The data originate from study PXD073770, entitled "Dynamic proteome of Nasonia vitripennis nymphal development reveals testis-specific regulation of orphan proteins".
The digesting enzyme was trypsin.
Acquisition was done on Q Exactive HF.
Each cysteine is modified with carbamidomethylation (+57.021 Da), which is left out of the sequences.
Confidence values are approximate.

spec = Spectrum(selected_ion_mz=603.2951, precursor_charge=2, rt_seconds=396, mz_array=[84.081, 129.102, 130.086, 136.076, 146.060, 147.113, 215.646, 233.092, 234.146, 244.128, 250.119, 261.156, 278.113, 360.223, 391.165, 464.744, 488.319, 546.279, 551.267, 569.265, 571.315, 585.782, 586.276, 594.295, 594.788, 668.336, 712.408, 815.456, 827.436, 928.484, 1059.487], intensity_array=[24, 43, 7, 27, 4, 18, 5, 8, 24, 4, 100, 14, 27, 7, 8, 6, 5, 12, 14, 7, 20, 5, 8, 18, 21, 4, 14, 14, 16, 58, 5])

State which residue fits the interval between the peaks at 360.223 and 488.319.
That is a gap of 128.096, so it matches lysine (K) (residue mass 128.095).

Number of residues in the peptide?
Its length is 10 residues.

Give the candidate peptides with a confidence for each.
NYTDSHKVNK
P(correct): 0.90

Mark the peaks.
{"y1 +K": 147.113, "y2 +N": 261.156, "y3 +V": 360.223, "y4 +K": 488.319, "y6 +SH": 712.408, "y7 +D": 827.436, "y8 +T": 928.484, "y8(2+)": 464.744, "y9(2+) +Y": 546.279, "b2 +NY": 278.113, "b9": 1059.487, "y1-H2O": 129.102, "y1-NH3": 130.086, "y2-NH3": 244.128, "a2": 250.119, "prec-H2O(2+)": 594.295, "prec-NH3(2+)": 594.788, "imm(K-NH3)": 84.081, "imm(Y)": 136.076}

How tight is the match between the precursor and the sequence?
Calculated m/z 603.2991 implies an error of -6.6 ppm.